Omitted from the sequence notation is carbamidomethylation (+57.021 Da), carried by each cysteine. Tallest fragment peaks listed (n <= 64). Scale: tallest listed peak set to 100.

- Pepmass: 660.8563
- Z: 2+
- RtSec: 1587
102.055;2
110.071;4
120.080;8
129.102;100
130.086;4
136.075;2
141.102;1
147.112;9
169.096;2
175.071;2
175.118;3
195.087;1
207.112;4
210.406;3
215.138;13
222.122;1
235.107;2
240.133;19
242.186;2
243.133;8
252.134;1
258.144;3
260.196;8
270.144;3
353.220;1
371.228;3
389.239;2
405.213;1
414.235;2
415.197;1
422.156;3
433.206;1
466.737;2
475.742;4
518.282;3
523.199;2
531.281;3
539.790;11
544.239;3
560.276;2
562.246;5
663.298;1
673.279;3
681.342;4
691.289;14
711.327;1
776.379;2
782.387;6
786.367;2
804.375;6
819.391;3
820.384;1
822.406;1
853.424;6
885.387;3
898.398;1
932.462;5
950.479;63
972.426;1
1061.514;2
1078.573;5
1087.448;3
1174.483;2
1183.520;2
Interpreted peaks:
ion	m/z
imm(E)	102.06
y1-18	129.10
y1-17	130.09
imm(Y)	136.08
internal PA-28	141.10
y1	147.11
internal PA	169.10
a2	215.14
internal EK-18	240.13
y2-18	242.19
b2	243.13
internal PAT-18	252.13
internal EK	258.14
y2	260.20
internal PAT	270.14
b3-18	353.22
b3	371.23
y3	389.24
internal YEE	422.16
internal PATY	433.21
b8^2	466.74
y8^2	475.74
y4	518.28
internal TYEE	523.20
y9-17^2	531.28
y9^2	539.79
internal PATYE	562.25
y5	681.34
internal PATYEE	691.29
y6	782.39
y7	853.42
b8	932.46
y8	950.48
b9	1061.51
y9	1078.57
Potential peptides: {"LEKPATYEEIK": "99%"}
Modified residues: none
Explained intensity: 82%
Bonds covered: 9 of 10
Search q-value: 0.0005
Observed mass: 1319.698 Da

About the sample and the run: Proteins were cut into peptides with trypsin. Tandem mass spectra were obtained on Q Exactive HF-X.